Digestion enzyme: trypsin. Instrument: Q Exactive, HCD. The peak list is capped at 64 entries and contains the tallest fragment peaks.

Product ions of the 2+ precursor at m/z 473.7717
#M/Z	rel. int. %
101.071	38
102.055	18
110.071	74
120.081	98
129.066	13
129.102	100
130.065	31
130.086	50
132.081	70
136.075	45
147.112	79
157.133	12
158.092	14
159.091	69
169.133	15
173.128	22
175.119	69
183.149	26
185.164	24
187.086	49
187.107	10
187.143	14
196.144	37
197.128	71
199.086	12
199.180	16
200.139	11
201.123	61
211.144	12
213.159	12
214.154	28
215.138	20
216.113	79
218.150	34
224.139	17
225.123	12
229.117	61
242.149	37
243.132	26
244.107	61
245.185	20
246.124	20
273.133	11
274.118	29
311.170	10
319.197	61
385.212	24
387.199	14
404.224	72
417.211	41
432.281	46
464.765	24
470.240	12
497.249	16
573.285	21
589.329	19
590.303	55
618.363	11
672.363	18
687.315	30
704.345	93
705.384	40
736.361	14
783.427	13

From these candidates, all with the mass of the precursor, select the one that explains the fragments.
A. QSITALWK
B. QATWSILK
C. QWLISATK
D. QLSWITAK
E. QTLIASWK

The answer is D. Matches among the b and y ions: 2 for A, 1 for B, 2 for C, 6 for D and 1 for E.

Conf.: 0.99
Fragment matches:
- a(1), 101.071
- y(1)-18, 129.102
- y(1)-17, 130.086
- y(1), 147.112
- immonium W, 159.091
- y(2)-18, 200.139
- y(2)-17, 201.123
- a(2), 214.154
- y(2), 218.150
- b(2)-18, 224.139
- b(2)-17, 225.123
- b(2), 242.149
- b(3)-18, 311.170
- y(3), 319.197
- int(LSW), 387.199
- y(4), 432.281
- precursor-18(2+), 464.765
- b(4)-18, 497.249
- y(5), 618.363